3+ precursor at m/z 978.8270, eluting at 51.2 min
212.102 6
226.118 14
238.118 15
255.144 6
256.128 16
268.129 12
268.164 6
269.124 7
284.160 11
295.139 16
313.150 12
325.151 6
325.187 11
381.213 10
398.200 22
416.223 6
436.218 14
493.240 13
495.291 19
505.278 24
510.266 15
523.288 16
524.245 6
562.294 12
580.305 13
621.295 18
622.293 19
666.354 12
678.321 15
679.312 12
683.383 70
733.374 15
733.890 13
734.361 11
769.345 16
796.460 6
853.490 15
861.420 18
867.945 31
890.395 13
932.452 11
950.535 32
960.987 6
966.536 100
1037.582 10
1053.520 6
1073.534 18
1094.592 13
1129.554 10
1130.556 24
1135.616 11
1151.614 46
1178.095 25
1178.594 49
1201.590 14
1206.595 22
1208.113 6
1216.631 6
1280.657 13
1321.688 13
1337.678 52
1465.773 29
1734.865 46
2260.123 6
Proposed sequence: GPTGPIGPP[Oxidation]GPAGQPGDKGEGGAP[Oxidation]GLP[Oxidation]GIAGPR
How sure: 50%
Runners-up: GPTGPIGPP[Oxidation]GPAGQPGDKGEGGAP[Oxidation]GLPGIAGP[Oxidation]R (prob. 20%)
Assignments (top candidate): int. QP (226.118) | b3-H2O (238.118) | y2-NH3 (255.144) | b3 (256.128) | int. GPP[Oxidation] (268.129) | int. GPI (268.164) | int. P[Oxidation]GL (284.160) | b4-H2O (295.139) | b4 (313.150) | int. GPP[Oxidation]G (325.151) | int. GPIG (325.187) | int. IGPP[Oxidation] (381.213) | int. PGDK (398.200) | int. PP[Oxidation]GPA (436.218) | int. PP[Oxidation]GPAG (493.240) | a6 (495.291) | b6-H2O (505.278) | b6 (523.288) | int. P[Oxidation]GPAGQ (524.245) | b7-H2O (562.294) | b7 (580.305) | y7-NH3 (666.354) | y7 (683.383) | y8 (796.460) | y9 (853.490) | y19 2+ (867.945) | y10 (966.536) | y11 (1037.582) | y12 (1094.592) | y25 2+ (1129.554) | y13 (1151.614) | y26 2+ (1178.095) | y26 2+ isotope (1178.594) | y27 2+ (1206.595) | y14 (1280.657) | y15 (1337.678) | y16 (1465.773) | y19 (1734.865)

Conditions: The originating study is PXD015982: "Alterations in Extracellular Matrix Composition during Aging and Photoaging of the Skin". The sample derives from Homo sapiens. The proteins had been digested by trypsin. The peptides were measured on LTQ Orbitrap Velos.